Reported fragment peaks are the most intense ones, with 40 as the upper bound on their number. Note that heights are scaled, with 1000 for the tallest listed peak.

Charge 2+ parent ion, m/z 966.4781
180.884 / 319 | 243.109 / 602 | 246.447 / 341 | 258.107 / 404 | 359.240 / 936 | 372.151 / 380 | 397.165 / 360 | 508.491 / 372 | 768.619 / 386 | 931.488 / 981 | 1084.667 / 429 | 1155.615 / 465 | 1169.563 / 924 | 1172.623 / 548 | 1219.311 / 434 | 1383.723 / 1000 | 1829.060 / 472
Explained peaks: y3 +ALR 359.240, y8 931.488, y10 +QI 1172.623, b3 +NGA 243.109, b4 +E 372.151, y10-NH3 1155.615, y13-CH4SO 1383.723, internal EQ 258.107
First choice: NGAELGAM(+15.99)QISEQIDALR
Probability correct: 90%
Modifications: oxidation on M8 | Formula: C79H134N24O30S | Precursor error: -0.1 ppm | Share of listed intensity explained: 57% | From protein: ABC transporter, permease protein (CT0327, Q8KFJ9) | Protein's organism: Chlorobaculum tepidum | Precursor neutral mass: 1930.942 Da | Order taken from the database: N1-A3, L5-M8, Q9-I10, S11-D15, A16-R18

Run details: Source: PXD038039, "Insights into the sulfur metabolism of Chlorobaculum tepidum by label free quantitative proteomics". Biological source: Chlorobaculum tepidum TLS. Sample conditions: material: extracellular sulfur globules; time: 40 hours post incubation. Digestion enzyme: trypsin. Note that fragmentation was by HCD.